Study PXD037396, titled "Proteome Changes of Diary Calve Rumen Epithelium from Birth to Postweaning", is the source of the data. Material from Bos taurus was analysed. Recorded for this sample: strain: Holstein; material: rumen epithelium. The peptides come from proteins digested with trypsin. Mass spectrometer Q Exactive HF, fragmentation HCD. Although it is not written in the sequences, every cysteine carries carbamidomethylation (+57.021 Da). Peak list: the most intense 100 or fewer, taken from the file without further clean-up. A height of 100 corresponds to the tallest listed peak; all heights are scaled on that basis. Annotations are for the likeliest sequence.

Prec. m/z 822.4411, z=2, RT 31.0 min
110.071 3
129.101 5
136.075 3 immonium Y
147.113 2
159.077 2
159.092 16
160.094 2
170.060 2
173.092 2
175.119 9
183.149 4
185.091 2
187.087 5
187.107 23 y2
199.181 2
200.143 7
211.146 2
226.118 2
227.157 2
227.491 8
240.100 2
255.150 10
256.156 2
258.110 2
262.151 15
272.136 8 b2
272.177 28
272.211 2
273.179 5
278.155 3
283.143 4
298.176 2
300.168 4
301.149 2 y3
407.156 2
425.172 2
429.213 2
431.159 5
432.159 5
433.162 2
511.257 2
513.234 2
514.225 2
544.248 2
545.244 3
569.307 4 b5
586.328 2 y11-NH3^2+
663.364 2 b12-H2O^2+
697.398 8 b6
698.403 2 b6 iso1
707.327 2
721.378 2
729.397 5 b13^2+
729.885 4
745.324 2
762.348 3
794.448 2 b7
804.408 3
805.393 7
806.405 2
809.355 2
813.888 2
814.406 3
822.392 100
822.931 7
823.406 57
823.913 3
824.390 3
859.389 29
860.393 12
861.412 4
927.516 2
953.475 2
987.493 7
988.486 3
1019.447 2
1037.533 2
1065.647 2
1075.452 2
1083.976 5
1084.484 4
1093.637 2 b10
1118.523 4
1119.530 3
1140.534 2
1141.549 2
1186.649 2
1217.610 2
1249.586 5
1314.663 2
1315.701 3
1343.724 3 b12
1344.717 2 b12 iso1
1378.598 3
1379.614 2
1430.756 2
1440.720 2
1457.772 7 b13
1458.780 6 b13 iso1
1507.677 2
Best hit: RDPSLKPLSVSYNPA 0.99
Modified residues: none
Monoisotopic mass: 1642.8679 Da
Precursor mass error: -0.1 ppm
Share of listed intensity explained: 14%
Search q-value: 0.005
Neutral mass: 1642.868 Da